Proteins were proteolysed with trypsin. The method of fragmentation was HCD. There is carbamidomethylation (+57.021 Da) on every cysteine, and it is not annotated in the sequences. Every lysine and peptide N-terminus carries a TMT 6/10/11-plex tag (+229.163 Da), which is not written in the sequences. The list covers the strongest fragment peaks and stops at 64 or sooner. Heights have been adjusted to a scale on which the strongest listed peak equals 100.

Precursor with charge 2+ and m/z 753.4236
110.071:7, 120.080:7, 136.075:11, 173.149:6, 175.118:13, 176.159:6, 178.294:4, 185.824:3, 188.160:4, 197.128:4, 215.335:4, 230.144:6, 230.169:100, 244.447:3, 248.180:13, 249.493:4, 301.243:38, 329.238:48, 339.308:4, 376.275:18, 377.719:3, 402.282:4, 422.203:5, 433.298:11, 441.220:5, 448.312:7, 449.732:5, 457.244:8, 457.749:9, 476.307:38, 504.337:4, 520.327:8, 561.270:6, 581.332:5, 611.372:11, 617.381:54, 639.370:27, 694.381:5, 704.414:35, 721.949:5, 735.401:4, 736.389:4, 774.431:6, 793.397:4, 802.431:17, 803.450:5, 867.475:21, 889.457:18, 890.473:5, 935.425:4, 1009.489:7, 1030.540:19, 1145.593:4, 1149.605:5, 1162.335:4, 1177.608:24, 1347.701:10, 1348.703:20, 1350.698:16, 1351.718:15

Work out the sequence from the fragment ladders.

The precursor at m/z 753.4236 with charge 2+ has a neutral mass of 1504.833 Da.

y-ion ladder, read starting at the C-terminus, from H2O plus a proton (19.018):
y1 376.275: +357.257 = K(+229.16)
y2 433.298: +57.023 = G
y3 520.327: +87.029 = S
y4 617.381: +97.054 = P
y5 704.414: +87.033 = S
y6 867.475: +163.061 = Y
y7 1030.540: +163.065 = Y
y8 1177.608: +147.068 = F
Delta mass, final y ion to intact peptide (MH+): 328.23 = V with the terminal +229.16

b series, N-terminal residue first, counted from a proton (1.007):
b1 329.238: +328.231 = V with the terminal +229.16
b2 476.307: +147.069 = F
b3 639.370: +163.063 = Y
b4 802.431: +163.061 = Y
b5 889.457: +87.026 = S

matched_peptide = VFYYSPSGK; calculated_mass = 1504.833 Da.

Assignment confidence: almost certain
Annotation: 376.275 y1 +K; 433.298 y2 +G; 520.327 y3 +S; 617.381 y4 +P; 704.414 y5 +S; 867.475 y6 +Y; 1030.540 y7 +Y; 1177.608 y8 +F; 329.238 b1 +V; 476.307 b2 +F; 639.370 b3 +Y; 802.431 b4 +Y; 889.457 b5 +S; 301.243 a1; 448.312 a2; 611.372 a3; 120.080 Imm-F; 136.075 Imm-Y; 230.169 whole tag